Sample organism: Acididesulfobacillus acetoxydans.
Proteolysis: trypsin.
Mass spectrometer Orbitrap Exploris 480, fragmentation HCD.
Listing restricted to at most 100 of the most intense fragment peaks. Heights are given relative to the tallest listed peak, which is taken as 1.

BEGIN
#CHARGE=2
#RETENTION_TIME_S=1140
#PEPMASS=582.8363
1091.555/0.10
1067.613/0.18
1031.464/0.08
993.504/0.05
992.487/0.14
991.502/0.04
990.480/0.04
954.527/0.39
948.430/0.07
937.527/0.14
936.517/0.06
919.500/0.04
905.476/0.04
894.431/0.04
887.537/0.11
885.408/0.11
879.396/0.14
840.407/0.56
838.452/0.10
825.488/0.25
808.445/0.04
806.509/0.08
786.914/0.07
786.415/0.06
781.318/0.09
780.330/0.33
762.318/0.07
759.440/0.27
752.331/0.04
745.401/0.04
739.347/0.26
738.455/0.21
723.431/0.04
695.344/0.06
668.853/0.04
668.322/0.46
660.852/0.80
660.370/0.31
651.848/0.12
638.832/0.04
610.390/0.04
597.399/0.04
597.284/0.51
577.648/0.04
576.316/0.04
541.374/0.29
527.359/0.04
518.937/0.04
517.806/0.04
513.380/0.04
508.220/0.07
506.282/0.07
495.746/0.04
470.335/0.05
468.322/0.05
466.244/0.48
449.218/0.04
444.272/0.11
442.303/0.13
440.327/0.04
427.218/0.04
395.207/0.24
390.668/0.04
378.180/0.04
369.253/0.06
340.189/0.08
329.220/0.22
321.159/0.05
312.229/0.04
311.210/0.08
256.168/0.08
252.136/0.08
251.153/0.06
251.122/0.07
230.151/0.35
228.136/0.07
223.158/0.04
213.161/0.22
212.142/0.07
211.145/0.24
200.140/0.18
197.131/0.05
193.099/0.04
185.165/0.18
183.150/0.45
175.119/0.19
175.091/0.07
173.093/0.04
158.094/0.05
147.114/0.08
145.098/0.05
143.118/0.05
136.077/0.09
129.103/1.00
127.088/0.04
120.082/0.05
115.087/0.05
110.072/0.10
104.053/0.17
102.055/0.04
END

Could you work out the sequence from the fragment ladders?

Precursor m/z 582.8363, charge 2+, neutral mass 1163.658 Da.

For the y series, read from the C-terminus and start from water plus a proton (19.018):
y1 147.114: +128.096 = K
y? 470.335: +323.221 = a gap, left open
y? 527.359: +57.024 = G
y? 738.455: +211.096 = a gap consistent with N + P
y? 825.488: +87.033 = S
y? 954.527: +129.039 = E
y? 1067.613: +113.086 = L/I
The whole peptide (MH+) lies 97.05 above the last y ion, matching P

b ladder (N-terminus first), start = proton (1.007):
b2 211.145: +210.138 = a gap consistent with L/I + P
b3 340.189: +129.044 = E
b4 427.218: +87.029 = S
b? 695.344: +268.126 = a gap, left open
b? 905.476: +210.132 = a gap consistent with L/I + P
(MH+ - H2O) less the final b ion: 241.18 = a gap consistent with K + L/I

Between the cleavages of b 905.476 and y 147.114, by the precursor mass: 113.08 = L/I

Partial sequence: PLES[211.096 Da]G[210.132 Da]LK. L = Leu or Ile.

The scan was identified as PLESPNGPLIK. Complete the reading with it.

PN accounts for the 211.096 gap (calc. 211.096).
PL accounts for the 210.132 gap (calc. 210.137).
Calculated mass 1163.655 Da; observed 1163.658 Da.

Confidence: secure
Explained peaks: 102.055 is Imm-E, 129.103 is y1-H2O, 147.114 is y1, 183.150 is a2, 211.145 is b2, 340.189 is b3, 427.218 is b4, 470.335 is y4, 527.359 is y5, 695.344 is b7, 738.455 is y7, 825.488 is y8, 905.476 is b9, 936.517 is y9-H2O, 954.527 is y9, 1067.613 is y10